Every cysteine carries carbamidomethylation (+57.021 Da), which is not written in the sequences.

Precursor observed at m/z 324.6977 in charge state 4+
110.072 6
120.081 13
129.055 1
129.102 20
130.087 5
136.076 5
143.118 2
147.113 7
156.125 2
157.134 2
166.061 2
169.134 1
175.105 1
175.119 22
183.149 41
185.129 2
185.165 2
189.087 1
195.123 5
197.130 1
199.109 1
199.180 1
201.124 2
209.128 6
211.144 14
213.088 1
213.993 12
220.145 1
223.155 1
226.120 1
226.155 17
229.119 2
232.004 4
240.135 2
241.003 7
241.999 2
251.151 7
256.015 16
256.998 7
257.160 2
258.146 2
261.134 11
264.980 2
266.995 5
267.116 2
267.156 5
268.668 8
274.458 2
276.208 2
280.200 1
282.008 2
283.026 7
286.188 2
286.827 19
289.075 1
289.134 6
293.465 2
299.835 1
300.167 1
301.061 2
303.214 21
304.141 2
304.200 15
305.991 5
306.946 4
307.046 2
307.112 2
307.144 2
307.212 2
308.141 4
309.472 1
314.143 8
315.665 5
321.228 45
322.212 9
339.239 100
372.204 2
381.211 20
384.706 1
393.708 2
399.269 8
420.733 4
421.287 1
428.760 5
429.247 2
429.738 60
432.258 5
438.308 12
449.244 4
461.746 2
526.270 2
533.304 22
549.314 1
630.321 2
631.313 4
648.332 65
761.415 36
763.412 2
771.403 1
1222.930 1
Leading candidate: KPIVPLDTQ(+0.98)KR - confident
Mods: deamidation on Q9
Formula: C58H102N16O17
Precursor mass error: +0.6 ppm
Bonds covered: 9 of 10
Species: Homo sapiens
Residues the ladder does not order: K1-P2
Peak annotations:
m/z 339.239: b3
m/z 648.332: y5
m/z 429.738: y7²⁺
m/z 321.228: b3-H2O
m/z 761.415: y6
m/z 533.304: y4
m/z 175.119: y1
m/z 303.214: y2
m/z 381.211: y6²⁺
m/z 286.827: y7³⁺
m/z 226.155: b2
m/z 211.144: b4-NH3²⁺
m/z 438.308: b4
m/z 322.212: b3-NH3
m/z 209.128: b2-NH3
m/z 267.156: y4²⁺
m/z 432.258: y3
m/z 315.665: y5-H2O²⁺
m/z 420.733: y7-H2O²⁺
m/z 286.188: y2-NH3
m/z 258.146: internal Q(+0.98)K
m/z 201.124: internal LD-CO
m/z 630.321: y5-H2O
m/z 229.119: internal LD
m/z 372.204: y6-H2O²⁺
m/z 197.130: internal VP
m/z 169.134: internal VP-CO

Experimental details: This one is from Homo sapiens. Protease for the digest: trypsin. Fragmentation mode: HCD.